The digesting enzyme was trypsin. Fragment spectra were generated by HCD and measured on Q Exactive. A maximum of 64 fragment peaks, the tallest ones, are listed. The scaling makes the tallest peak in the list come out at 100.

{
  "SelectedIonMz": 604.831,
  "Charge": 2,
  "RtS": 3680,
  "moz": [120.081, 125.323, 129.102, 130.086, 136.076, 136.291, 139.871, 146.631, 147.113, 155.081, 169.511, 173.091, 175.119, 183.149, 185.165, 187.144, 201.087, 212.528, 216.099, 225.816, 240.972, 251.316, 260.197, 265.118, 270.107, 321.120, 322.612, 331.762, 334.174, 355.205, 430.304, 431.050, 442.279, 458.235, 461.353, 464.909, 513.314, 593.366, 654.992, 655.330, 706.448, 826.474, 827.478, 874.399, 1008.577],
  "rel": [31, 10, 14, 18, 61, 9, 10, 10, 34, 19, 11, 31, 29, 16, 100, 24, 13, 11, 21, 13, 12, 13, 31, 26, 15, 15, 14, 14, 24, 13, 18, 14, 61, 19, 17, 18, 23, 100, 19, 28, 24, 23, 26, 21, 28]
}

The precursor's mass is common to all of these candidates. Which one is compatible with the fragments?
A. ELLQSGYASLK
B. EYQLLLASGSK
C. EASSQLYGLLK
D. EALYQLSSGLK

C = EASSQLYGLLK.

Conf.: confident, 99%
Interpreted peaks: 129.102 y1-H2O, 130.086 y1-NH3, 136.076 imm Y, 147.113 y1, 173.091 a2, 201.087 b2, 260.197 y2, 270.107 b3-H2O, 334.174 internal LYG, 430.304 y4, 593.366 y5, 706.448 y6, 1008.577 y9